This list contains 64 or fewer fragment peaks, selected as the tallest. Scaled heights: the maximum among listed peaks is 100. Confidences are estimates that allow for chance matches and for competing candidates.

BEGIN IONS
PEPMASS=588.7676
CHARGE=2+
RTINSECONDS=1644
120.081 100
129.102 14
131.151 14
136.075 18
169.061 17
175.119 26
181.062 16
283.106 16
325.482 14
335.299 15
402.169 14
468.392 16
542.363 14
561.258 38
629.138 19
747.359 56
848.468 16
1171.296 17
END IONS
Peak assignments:
immonium F	120.081
b2	169.061
y1	175.119
b4	283.106
y4	561.258
y6	747.359
Matches:
1. [Gln->pyro-Glu]-QGGGFSVEQER | confident
Modifications: cyclisation to pyroglutamate on the N-terminus
Precursor error: -0.1 ppm
Matched intensity: 57%
Bonds covered: 5 of 10
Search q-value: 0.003
Order taken from the database: Q1-G2, S6-V7, E8-E10

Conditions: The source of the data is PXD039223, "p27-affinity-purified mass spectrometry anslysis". Experimental condition: organism: Homo sapiens; strain: HEK293T; material: cells; genotype: overexpression of Flag-tagged p27 (CDKN1B); treatment: IgG control immunoprecipitation; extract: immunoprecipitate. The proteins had been digested by trypsin. Mass spectrometer Q Exactive HF, fragmentation HCD.